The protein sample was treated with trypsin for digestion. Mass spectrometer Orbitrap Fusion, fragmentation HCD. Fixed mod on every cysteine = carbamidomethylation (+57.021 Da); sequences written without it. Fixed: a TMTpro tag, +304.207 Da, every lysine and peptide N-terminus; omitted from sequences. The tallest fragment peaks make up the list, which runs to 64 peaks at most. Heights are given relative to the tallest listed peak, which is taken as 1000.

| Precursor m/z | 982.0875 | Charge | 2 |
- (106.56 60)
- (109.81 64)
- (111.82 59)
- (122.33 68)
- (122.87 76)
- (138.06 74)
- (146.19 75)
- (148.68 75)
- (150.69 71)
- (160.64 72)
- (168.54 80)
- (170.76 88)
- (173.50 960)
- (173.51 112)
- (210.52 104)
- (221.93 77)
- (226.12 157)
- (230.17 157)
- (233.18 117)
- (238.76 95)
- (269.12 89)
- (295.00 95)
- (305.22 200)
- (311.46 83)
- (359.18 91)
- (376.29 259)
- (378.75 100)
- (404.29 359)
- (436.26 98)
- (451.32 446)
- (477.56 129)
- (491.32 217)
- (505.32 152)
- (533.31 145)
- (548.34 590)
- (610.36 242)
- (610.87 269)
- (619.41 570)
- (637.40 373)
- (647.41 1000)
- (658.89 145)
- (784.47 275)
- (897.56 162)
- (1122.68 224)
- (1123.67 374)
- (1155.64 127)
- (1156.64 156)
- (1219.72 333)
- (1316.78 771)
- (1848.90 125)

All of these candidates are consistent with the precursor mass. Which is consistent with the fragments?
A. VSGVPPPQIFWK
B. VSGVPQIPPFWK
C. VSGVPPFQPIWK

Chosen: A (VSGVPPPQIFWK). Count the b and y ions that match: 13 for A, 11 for B and 11 for C.

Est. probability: 99%
Assigned peaks:
b4 647.41
y8 1316.78
b3 548.34
a4 619.41
y1 451.32
y2 637.40
b1 404.29
y7 1219.72
y3 784.47
y7²⁺ M+1 610.87
a1 376.29
y7²⁺ 610.36
y6 1122.68
b2 491.32
whole tag 305.22
y4 897.56
internal-PQ 226.12
internal-PPPQI 533.31
y8²⁺ 658.89
internal-PPQI 436.26